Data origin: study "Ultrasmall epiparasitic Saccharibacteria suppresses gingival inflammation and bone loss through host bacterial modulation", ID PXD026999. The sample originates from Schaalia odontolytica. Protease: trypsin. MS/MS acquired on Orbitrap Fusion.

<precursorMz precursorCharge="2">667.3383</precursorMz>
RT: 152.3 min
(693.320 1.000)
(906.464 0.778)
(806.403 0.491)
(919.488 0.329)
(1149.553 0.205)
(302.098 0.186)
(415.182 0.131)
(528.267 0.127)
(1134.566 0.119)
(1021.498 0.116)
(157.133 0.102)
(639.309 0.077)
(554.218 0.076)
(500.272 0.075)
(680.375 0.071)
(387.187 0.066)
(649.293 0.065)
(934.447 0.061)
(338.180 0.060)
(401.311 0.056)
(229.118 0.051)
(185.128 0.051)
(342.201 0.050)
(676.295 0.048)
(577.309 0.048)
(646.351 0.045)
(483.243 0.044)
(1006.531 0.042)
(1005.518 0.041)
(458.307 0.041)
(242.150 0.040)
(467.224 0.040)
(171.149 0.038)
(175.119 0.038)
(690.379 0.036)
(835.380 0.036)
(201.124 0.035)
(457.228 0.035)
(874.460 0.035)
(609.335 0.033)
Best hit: ADDLLIPEEYR (99%)
Modified residues: none
Molecular formula: C59H92N14O21
Precursor error: +4.4 ppm
Backbone bonds with an ion: 7 of 10
Observed mass: 1332.662 Da
Identified fragments: 175.119 is y1, 201.124 is internal DL-CO, 229.118 is internal DL, 302.098 is b3, 338.180 is y2, 342.201 is internal DLL, 387.187 is a4, 415.182 is b4, 457.228 is internal DDLL, 467.224 is y3, 500.272 is a5, 528.267 is b5, 676.295 is y5-NH3, 693.320 is y5, 806.403 is y6, 919.488 is y7